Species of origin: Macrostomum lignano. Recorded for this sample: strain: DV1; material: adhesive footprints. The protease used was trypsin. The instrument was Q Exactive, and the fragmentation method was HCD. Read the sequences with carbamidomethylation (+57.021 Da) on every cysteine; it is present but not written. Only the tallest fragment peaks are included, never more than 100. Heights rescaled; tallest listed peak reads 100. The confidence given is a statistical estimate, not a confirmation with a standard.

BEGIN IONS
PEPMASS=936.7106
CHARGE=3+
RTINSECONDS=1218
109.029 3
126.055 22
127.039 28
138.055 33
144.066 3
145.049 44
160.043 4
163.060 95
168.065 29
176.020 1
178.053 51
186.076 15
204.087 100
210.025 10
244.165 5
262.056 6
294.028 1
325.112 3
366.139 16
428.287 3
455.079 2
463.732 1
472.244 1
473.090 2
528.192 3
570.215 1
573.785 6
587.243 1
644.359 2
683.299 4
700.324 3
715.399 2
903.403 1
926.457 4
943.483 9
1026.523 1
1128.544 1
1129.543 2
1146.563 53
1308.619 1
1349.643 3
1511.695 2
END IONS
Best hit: NN(HexNAc2Hex9)ATDALPK - 90%
Molecular formula: C109H182N14O70
Monoisotopic mass: 2807.1112 Da
Error: -0.4 ppm
Matched intensity: 51%
Neutral mass: 2807.110 Da
Matched peaks:
  244.165 y2
  428.287 y4
  644.359 y6
  715.399 y7
  587.243 b6
  700.324 b7
  570.215 b6-NH3
  683.299 b7-NH3
  138.055 HexNAc fragment
  144.066 HexNAc fragment
  168.065 HexNAc-2H2O
  186.076 HexNAc-H2O
  204.087 HexNAc
  366.139 HexHexNAc
  472.244 Y0 2+
  528.192 Hex2HexNAc
  573.785 Y1 2+
  943.483 Y0
  1146.563 Y1
  1349.643 Y2
  1511.695 Y3